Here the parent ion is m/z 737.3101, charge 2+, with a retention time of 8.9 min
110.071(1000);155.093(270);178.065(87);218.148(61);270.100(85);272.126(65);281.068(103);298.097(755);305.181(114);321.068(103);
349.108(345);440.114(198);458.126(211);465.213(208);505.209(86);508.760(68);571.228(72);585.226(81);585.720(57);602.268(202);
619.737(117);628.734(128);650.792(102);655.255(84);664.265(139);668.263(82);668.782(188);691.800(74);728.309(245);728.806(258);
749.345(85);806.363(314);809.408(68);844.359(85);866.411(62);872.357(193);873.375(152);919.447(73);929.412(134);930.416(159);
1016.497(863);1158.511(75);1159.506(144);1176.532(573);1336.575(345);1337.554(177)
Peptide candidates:
  HC[Carbamidomethyl]C[Carbamidomethyl]PIGFHC[Carbamidomethyl]SAK, probability 99%
PTMs: carbamidomethylation on C2, carbamidomethylation on C3 and carbamidomethylation on C9; Mass error: -3.7 ppm; Intensity explained: 79%; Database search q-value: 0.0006; From protein: Progranulin (Grn, P23785); Taxon: Rattus norvegicus; Observed mass: 1472.606 Da
Ions assigned: y(2) 218.148; y(3) 305.181; y(4) 465.213; y(5) 602.268; y(6) 749.345; y(7) 806.363; y(8) 919.447; y(9) 1016.497; y(9)++ 508.760; y(10) 1176.532; y(11) 1336.575; y(11)++ 668.782; b(2) 298.097; b(3) 458.126; b(5) 668.263; b(7) 872.357; b(8)++ 505.209; b(9)++ 585.226; b(10)++ 628.734; b(11)++ 664.265; y(10)-H2O 1158.511; y(10)-NH3 1159.506; b(3)-H2O 440.114; b(10)-H2O++ 619.737; b(11)-H2O++ 655.255; a(2) 270.100; a(7) 844.359; parent-H2O++ 728.309; parent-NH3++ 728.806; internal-C[Carbamidomethyl]C[Carbamidomethyl] 321.068; immonium H 110.071

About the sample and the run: Source species: Rattus norvegicus. Experimental condition: material: decellularized polycaprolactone fiber reinforced biotube. Digested with trypsin. Instrument: Orbitrap Fusion; fragmentation: HCD.